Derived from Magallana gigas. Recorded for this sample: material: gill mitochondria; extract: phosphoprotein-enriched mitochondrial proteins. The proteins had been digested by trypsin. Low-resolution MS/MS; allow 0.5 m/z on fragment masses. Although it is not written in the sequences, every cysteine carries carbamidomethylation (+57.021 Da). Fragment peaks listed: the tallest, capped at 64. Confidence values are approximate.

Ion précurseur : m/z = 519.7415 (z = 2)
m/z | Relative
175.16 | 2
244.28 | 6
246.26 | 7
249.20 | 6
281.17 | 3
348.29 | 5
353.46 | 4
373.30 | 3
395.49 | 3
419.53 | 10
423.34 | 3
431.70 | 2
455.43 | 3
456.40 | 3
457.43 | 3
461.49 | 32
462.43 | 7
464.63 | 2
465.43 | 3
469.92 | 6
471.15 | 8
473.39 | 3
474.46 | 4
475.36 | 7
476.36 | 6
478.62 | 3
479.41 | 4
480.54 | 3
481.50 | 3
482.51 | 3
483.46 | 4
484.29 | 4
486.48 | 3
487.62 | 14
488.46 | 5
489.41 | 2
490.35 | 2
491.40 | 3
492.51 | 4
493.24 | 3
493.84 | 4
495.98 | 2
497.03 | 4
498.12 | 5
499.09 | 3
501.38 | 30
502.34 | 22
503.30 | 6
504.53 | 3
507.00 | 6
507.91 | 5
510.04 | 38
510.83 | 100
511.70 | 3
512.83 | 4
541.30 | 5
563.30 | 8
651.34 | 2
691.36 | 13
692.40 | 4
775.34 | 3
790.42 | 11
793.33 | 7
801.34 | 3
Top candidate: M(+15.99)TVQSDDVK (99%)
Chemical formula: C41H71N11O18S
Mass error: -1.4 ppm
Share of listed intensity explained: 31%
Bonds covered: 3 of 8
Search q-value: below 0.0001
Protein match: SEA domain-containing protein (A0A8W8IJL0)
Position in protein: 174-182
Organism: Magallana gigas
Precursor neutral mass: 1037.468 Da
Residues the ladder does not order: M1-T2, Q4-D7, V8-K9
Matched peaks: 246.26 = y2, 691.36 = y6, 790.42 = y7, 249.20 = b2, 348.29 = b3, 793.33 = b7, 775.34 = b7-H2O, 510.83 = parent-H2O 2+, 692.40 = y6 iso1